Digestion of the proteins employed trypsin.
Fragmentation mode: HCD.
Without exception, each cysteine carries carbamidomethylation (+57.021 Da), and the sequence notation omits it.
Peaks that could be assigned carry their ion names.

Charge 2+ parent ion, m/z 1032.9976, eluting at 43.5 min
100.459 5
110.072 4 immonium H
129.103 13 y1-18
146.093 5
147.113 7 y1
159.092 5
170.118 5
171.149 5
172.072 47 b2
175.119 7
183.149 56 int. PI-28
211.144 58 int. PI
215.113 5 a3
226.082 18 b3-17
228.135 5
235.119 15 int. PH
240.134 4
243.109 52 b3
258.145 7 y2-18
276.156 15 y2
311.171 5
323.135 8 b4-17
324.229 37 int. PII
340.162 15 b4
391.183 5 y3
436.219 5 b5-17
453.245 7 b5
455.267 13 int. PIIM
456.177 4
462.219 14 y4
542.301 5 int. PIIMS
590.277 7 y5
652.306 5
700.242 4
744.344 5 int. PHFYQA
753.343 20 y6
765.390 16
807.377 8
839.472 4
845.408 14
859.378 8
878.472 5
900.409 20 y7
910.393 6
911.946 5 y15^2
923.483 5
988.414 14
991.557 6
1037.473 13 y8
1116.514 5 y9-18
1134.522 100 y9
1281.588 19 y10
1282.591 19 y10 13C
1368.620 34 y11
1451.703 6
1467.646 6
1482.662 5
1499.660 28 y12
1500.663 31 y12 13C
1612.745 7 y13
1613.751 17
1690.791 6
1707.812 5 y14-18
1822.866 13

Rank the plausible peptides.
NGAPIIMSFPHFYQADEK
Confidence in the match: secure
Other candidates: none in contention

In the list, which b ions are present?
b2, b3, b4 and b5.